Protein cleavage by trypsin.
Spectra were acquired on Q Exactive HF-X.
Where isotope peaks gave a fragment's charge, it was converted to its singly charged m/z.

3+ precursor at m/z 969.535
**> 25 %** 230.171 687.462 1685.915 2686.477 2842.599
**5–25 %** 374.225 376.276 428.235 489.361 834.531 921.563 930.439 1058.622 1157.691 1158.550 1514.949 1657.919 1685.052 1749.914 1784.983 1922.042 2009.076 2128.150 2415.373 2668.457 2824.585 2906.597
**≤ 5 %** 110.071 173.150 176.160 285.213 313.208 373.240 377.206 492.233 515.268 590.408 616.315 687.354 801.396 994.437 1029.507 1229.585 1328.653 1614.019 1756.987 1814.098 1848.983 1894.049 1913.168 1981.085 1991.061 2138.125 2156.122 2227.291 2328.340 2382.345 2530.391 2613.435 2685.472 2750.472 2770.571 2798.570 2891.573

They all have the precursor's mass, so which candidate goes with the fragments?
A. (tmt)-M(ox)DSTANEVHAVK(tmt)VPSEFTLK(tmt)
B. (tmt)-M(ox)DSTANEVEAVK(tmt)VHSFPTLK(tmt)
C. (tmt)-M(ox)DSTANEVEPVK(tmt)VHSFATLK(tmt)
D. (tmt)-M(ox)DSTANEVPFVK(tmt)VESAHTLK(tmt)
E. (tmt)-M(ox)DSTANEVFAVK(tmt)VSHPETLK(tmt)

B, which is (tmt)-M(ox)DSTANEVEAVK(tmt)VHSFPTLK(tmt). Count of matched b and y ions: 12 for A, 22 for B, 13 for C, 12 for D and 12 for E.

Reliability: near certain, 99%
Assigned peaks:
110.07 → imm(H)
230.17 → whole tag
376.28 → y1
377.21 → b1
428.24 → b2-CH4SO
489.36 → y2
492.23 → b2
515.27 → b3-CH4SO
590.41 → y3
616.32 → b4-CH4SO
687.35 → b5-CH4SO
687.46 → y4
801.40 → b6-CH4SO
834.53 → y5
921.56 → y6
930.44 → b7-CH4SO
994.44 → b7
1029.51 → b8-CH4SO
1058.62 → y7
1157.69 → y8
1158.55 → b9-CH4SO
1229.59 → b10-CH4SO
1328.65 → b11-CH4SO
1514.95 → y9
1614.02 → y10
1685.05 → y11
1685.92 → b12-CH4SO
1749.91 → b12
1784.98 → b13-CH4SO
1814.10 → y12
1848.98 → b13
1913.17 → y13
1922.04 → b14-CH4SO
2009.08 → b15-CH4SO
2227.29 → y16
2328.34 → y17
2415.37 → y18
2530.39 → y19
2906.60 → p